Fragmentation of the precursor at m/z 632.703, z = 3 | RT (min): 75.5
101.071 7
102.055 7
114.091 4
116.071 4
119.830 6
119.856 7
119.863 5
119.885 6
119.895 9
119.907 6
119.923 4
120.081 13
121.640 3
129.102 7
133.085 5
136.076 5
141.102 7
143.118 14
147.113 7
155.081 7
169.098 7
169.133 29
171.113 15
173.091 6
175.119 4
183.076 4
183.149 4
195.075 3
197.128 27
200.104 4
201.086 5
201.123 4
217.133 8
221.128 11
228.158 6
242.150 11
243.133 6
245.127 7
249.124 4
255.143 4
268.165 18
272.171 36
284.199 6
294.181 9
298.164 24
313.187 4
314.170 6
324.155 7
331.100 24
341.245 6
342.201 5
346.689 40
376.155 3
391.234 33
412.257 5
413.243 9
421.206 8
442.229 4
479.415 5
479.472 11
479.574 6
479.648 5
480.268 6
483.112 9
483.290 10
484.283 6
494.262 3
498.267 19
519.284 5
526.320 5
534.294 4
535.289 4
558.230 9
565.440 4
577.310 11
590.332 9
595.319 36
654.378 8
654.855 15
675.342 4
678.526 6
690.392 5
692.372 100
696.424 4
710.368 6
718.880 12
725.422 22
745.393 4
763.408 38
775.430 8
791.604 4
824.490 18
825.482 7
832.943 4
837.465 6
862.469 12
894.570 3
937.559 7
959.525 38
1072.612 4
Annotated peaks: 175.119 = y1, 272.171 = y2, 498.267 = y4, 595.319 = y5, 298.164 = y5^2, 692.372 = y6, 346.689 = y6^2, 763.408 = y7, 862.469 = y8, 959.525 = y9, 480.268 = y9^2, 1072.612 = y10, 171.113 = b2, 284.199 = b3, 412.257 = b4, 483.290 = b5, 725.422 = b7, 824.490 = b8, 255.143 = y2-NH3, 577.310 = y5-H2O, 675.342 = y6-NH3, 745.393 = y7-H2O, 143.118 = a2, 141.102 = internal AP-CO, 169.098 = internal AP, 169.133 = internal PV-CO, 197.128 = internal PV, 200.104 = internal QA, 242.150 = internal LQ, 243.133 = internal LE, 268.165 = internal PVA, 313.187 = internal LQA, 314.170 = internal ALE, 324.155 = internal PPE, 342.201 = internal LEV, 421.206 = internal PPPE, 442.229 = internal QALE, 101.071 = imm. Q, 102.055 = imm. E
Matches:
#1 AVLQALEVLPVAPPPEPR (99%)
Formula: C88H146N22O24
Intensity explained: 59%
Backbone bonds with an ion: 14 of 17
Protein match: ATPase family AAA domain-containing protein 2 (ATAD2, Q6PL18)
Residues: 951-968
Stretches of unproven order: A1-V2, L6-E7, P15-E16

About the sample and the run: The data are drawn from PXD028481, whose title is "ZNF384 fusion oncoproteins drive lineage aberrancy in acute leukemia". The sample material stems from Homo sapiens. Experimental condition: extract: RIME chromatin immunoprecipitation. The peptides result from digestion with trypsin. MS instrument: Q Exactive | fragmentation: HCD.